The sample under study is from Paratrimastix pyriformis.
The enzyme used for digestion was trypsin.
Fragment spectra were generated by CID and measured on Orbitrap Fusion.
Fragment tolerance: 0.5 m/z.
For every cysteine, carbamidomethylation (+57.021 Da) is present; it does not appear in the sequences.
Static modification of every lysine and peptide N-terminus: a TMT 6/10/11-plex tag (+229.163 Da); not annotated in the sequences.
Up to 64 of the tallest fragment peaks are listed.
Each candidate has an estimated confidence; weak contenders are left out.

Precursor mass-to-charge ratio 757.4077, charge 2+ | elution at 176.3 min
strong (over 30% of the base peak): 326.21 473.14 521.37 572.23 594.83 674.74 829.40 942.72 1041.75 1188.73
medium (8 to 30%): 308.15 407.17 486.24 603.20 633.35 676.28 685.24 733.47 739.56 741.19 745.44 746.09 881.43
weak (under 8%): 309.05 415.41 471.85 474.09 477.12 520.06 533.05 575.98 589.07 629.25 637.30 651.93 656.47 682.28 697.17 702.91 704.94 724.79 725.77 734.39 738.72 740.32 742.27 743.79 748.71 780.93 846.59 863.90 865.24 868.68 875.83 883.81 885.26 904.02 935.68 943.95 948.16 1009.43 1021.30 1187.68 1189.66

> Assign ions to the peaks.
{"326.21": "y2+ +CF", "473.14": "y3+ +F", "572.23": "y4+ +V", "685.24": "y5+ +I", "881.43": "y7+ +PV", "1009.43": "y8+ +Q", "633.35": "b3+ +QFQ", "829.40": "b5+ +PV", "942.72": "b6+ +I", "1041.75": "b7+ +V", "1188.73": "b8+ +F", "308.15": "y2-H2O+", "474.09": "y3+ 13C", "1189.66": "b8+ 13C"}

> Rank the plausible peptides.
QFQPVIVFCF (prob. 0.99)

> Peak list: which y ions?
y2, y3, y4, y5, y7 and y8.

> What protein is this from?
ATP-dependent RNA helicase DOB1 (PAPYR_3393, A0ABQ8UMG4), residues 379 to 388.

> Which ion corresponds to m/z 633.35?
Ion: b3+. m/z: 633.35. Corresponds to the first 3 residues (QFQ), charge 1+.